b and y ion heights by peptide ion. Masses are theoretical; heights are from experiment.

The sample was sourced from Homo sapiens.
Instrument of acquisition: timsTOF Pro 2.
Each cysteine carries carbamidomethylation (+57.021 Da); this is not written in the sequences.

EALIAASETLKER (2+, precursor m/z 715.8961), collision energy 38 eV
304.162/46 y2
314.171/85 b3
427.255/73 b4
432.257/17 y3
545.341/34 y4
775.431/41 y6
862.463/17 y7
933.500/19 y8
1004.537/100 y9
1117.621/71 y10

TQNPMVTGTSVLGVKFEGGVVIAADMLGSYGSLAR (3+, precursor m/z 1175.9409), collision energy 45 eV
246.156/27 y2
344.156/100 b3
359.240/12 y3
441.209/86 b4
446.272/94 y4
503.294/13 y5
572.250/34 b5
656.322/28 y13^2+
666.357/28 y6
671.318/61 b6
753.389/100 y7
772.366/47 b7
810.410/36 y8
830.940/55 b16^2+
923.495/65 y9
933.475/12 y19^2+
1002.017/31 b20^2+
1017.467/28 b10
1051.551/35 b21^2+
1054.535/14 y10
1108.093/25 b22^2+
1116.535/65 b11
1143.612/47 b23^2+
1149.102/63 y23^2+
1169.562/27 y11
1236.644/13 b25^2+
1240.599/25 y12
1255.178/12 y25^2+
1298.694/12 y26^2+
1302.164/12 b26^2+
1311.636/30 y13
1358.706/25 b27^2+
1377.728/30 y28^2+
1385.709/13 b14
1387.217/14 b28^2+
1424.720/12 y14
1428.252/16 y29^2+
1430.733/53 b29^2+
1477.786/13 y30^2+
1512.265/59 b30^2+
1513.804/49 b15
1523.789/53 y15
1591.833/59 y32^2+
1648.854/13 y33^2+
1679.879/12 y17

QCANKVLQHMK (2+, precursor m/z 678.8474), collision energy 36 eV
289.096/35 b2
415.212/68 y3
543.271/100 y4
656.355/35 y5
883.518/65 y7
997.561/74 y8
1068.598/65 y9

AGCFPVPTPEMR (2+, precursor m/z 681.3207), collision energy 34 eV
289.096/83 b3
436.165/31 b4
532.255/48 y4
533.218/22 b5
632.286/24 b6
633.302/6 y5
729.339/14 b7
730.355/47 y6
829.424/17 y7
830.387/7 b8
926.476/100 y8
1073.545/12 y9
1187.522/12 b11

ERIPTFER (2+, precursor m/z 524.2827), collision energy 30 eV
286.151/38 b2
304.162/39 y2
399.235/32 b3
552.278/49 y4
597.336/37 b5
649.330/100 y5
744.404/45 b6
762.414/37 y6
873.446/34 b7

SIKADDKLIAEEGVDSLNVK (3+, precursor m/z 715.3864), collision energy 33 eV
246.181/18 y2
436.248/69 b8^2+
492.790/60 b9^2+
515.282/89 b5
675.367/71 y6
685.862/49 b13^2+
735.396/100 b14^2+
757.925/32 y14^2+
758.404/43 b7
774.436/35 y7
831.457/91 y8
871.488/18 b8
960.500/32 y9
972.518/54 y18^2+
984.572/15 b9
1089.542/55 y10
1160.579/32 y11
1370.716/17 b13